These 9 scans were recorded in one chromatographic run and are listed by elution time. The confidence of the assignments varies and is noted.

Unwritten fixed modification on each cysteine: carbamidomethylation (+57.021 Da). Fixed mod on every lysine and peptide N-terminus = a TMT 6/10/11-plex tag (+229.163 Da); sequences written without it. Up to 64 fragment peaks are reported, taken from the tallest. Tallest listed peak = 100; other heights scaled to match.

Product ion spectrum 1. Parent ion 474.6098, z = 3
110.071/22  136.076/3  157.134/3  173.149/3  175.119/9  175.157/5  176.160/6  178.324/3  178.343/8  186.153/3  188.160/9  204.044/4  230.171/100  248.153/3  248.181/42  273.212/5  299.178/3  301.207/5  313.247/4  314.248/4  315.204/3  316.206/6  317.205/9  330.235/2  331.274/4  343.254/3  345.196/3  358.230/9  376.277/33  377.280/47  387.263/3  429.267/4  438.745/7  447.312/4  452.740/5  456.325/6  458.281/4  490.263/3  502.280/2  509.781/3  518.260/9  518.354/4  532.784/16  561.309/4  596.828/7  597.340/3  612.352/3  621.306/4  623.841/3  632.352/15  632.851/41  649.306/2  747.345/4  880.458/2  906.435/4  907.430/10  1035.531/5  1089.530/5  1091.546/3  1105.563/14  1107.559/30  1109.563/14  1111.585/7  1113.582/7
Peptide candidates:
#1 AQLGGPEAAK with a sodium ion in place of a proton (+21.982 Da) (unlocalised), 40%
#2 other, 60%
Interpreted peaks:
* 376.277 = y1
* 447.312 = y2
* 518.354 = y3
* 880.458 = y7
* 561.309 = y9++
* 301.207 = b1
* 429.267 = b2
* 273.212 = a1
* 230.171 = intact tag

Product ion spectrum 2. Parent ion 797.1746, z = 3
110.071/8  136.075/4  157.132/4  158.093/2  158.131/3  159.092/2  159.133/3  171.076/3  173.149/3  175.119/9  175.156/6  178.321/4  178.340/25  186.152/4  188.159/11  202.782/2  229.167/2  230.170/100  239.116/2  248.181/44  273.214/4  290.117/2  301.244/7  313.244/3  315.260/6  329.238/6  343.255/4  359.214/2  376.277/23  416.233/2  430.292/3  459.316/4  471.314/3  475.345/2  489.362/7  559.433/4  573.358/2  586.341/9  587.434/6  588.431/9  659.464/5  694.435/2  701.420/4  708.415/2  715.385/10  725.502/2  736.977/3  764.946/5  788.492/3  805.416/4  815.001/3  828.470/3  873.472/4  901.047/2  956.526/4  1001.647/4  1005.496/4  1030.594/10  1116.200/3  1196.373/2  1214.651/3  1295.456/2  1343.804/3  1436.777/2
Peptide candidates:
#1 KAQEDKLQTAVLK via the M+1 peak, 99%
Theoretical neutral mass: 2387.4923 Da
Interpreted peaks:
* 376.277 = y1
* 489.362 = y2
* 588.431 = y3
* 659.464 = y4
* 1001.647 = y7
* 587.434 = b1
* 1030.594 = b5
* 694.435 = b6++
* 815.001 = b8++
* 901.047 = b10++
* 559.433 = a1
* 230.170 = intact tag

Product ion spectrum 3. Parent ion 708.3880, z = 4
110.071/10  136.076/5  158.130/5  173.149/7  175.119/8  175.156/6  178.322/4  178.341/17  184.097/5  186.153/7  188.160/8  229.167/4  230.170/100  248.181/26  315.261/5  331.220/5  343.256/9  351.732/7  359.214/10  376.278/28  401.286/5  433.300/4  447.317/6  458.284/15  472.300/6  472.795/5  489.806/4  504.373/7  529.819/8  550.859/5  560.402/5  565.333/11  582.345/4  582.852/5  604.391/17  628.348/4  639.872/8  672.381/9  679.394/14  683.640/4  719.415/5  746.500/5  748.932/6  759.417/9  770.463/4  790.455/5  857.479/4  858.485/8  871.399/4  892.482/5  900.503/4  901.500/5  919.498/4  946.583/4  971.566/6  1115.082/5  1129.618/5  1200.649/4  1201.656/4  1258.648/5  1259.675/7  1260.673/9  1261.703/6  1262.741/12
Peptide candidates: none found

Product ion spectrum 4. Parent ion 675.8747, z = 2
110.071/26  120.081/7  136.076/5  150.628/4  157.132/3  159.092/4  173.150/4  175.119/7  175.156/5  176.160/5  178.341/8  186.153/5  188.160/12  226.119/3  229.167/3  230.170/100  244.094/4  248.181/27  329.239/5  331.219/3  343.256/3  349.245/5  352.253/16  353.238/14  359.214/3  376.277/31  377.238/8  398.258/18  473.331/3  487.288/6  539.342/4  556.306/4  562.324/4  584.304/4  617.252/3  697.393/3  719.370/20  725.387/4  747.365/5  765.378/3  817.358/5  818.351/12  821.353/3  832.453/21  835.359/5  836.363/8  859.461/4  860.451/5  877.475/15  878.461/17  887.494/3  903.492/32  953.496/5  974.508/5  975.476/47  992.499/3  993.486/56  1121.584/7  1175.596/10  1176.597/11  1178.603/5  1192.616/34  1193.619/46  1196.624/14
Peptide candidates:
#1 FANYIDK with a sodium ion in place of a proton (+21.982 Da) (unlocalised), 90%
Interpreted peaks:
* 376.277 = y1
* 903.492 = y5
* 974.508 = y6
* 377.238 = b1
* 562.324 = b3
* 725.387 = b4
* 975.476 = b6
* 349.245 = a1
* 697.393 = a4
* 120.081 = F immonium
* 136.076 = Y immonium
* 230.170 = intact tag

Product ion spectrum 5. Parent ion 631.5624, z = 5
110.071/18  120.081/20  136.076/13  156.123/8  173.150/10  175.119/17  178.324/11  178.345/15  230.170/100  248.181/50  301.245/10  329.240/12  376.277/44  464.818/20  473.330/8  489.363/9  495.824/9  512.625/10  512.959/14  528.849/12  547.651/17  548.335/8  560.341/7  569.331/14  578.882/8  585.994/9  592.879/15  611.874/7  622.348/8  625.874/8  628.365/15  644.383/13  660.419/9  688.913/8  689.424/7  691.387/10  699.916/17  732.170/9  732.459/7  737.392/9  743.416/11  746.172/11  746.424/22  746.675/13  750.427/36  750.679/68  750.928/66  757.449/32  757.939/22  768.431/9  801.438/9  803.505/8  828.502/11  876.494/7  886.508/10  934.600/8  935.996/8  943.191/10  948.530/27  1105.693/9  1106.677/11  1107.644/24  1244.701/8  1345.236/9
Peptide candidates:
#1 VKLEQQVDDLEGSLEQEKK plus a sodium ion in place of a proton (+21.982 Da), site not determined, 90%
Interpreted peaks:
* 376.277 = y1
* 495.824 = y4++
* 560.341 = y5++
* 688.913 = y8++
* 547.651 = y10+++
* 585.994 = y11+++
* 935.996 = y12++
* 329.240 = b1
* 464.818 = b4++
* 528.849 = b5++
* 592.879 = b6++
* 699.916 = b8++
* 757.449 = b9++
* 301.245 = a1
* 230.170 = intact tag

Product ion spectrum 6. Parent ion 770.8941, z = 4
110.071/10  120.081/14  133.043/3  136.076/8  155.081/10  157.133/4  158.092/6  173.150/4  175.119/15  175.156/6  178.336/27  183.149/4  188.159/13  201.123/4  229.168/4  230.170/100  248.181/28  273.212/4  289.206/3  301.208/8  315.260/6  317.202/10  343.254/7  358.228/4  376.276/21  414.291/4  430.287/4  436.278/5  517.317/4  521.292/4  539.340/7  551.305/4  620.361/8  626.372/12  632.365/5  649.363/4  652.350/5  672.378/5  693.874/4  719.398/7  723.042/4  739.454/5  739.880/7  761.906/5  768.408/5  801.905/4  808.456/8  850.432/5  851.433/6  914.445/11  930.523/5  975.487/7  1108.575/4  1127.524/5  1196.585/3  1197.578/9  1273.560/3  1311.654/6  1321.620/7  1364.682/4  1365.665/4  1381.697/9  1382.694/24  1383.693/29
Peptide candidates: not identified

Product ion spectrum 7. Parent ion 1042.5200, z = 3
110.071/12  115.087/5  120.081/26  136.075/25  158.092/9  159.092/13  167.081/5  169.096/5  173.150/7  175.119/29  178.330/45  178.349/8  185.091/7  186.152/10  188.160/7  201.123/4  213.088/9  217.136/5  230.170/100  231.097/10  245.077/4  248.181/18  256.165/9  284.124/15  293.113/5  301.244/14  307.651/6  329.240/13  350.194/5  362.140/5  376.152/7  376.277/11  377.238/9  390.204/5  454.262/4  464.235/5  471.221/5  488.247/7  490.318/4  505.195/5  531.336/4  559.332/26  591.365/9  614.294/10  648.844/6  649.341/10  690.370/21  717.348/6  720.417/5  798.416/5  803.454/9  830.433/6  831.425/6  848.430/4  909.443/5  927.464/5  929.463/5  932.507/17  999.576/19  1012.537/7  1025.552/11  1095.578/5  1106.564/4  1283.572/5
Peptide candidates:
#1 VTEMLEYPDYELDERYQEGIFVR via the M+2 peak, 85%
#2 VTEMLEYPDYELDERYQ[Deamidated]EGIFVR via the M+1 peak, 5%
Either deamidation, or the instrument picked a heavier isotope.
Theoretical neutral mass: 3122.5110 Da
Interpreted peaks for the leading candidate:
* 175.119 = y1
* 591.365 = y5
* 720.417 = y6
* 648.844 = y10++
* 329.240 = b1
* 559.332 = b3
* 690.370 = b4
* 803.454 = b5
* 932.507 = b6
* 1095.578 = b7
* 158.092 = y1-NH3
* 831.425 = y7-NH3
* 301.244 = a1
* 531.336 = a3
* 362.140 = internal-TEM
* 376.152 = internal-YPD
* 505.195 = internal-EYPD
* 120.081 = F immonium
* 136.075 = Y immonium
* 230.170 = intact tag
* 649.341 = y10++ iso1

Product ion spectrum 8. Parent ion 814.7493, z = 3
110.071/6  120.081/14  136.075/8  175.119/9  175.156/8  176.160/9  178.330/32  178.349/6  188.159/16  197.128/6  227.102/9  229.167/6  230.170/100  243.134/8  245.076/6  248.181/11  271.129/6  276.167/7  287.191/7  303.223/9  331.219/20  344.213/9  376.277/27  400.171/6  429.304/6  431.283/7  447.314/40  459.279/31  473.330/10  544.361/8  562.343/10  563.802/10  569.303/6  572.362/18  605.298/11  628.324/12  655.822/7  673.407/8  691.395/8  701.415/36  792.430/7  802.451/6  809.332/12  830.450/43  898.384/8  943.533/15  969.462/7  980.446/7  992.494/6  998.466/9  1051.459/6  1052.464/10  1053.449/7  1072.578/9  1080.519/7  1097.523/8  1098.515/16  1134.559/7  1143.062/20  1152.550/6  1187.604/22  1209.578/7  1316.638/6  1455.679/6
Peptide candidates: not identified

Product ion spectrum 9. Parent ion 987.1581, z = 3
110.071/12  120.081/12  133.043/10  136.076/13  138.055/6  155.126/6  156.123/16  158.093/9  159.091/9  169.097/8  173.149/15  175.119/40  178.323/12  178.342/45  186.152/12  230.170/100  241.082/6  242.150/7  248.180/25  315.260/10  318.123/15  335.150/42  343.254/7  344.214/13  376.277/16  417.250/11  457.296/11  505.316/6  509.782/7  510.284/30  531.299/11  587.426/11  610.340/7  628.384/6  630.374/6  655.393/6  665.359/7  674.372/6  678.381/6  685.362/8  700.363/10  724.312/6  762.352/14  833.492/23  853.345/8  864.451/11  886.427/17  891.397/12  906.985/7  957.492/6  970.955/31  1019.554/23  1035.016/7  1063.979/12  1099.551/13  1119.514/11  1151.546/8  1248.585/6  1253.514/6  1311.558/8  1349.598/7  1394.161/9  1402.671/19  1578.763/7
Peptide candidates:
#1 KMDADLSQLQTEVEEAVQECR plus a sodium ion in place of a proton (+21.982 Da), site not determined, 90%
Interpreted peaks:
* 175.119 = y1
* 335.150 = y2
* 762.352 = y6
* 891.397 = y7
* 1119.514 = y9
* 970.955 = y16++
* 1063.979 = y18++
* 587.426 = b1
* 833.492 = b3
* 417.250 = b3++
* 1019.554 = b5
* 510.284 = b5++
* 610.340 = b7++
* 674.372 = b8++
* 1035.016 = b14++
* 1099.551 = b15++
* 158.093 = y1-NH3
* 318.123 = y2-NH3
* 1253.514 = y10-NH3
* 665.359 = b8-H2O++
* 133.043 = C(cam) immonium
* 230.170 = intact tag

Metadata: The biological material was derived from Homo sapiens. The study screens proteins in lower extremity arteries from patients with type 2 diabetes and from non-diabetic controls to find therapeutic targets for diabetic vascular complications. Three diabetic and three control artery samples, obtained at amputation, were labelled with a 6-plex TMT and measured together in repeated injections. Lower extremity artery tissue from amputations; proteins digested and TMT6-labelled, pooled, analysed by LC-MS/MS on a TripleTOF 5600 with a 95 min gradient, two repeat injections. Proteins were subjected to digestion with trypsin. Instrument used: TripleTOF 5600. Fragmentation used: HCD.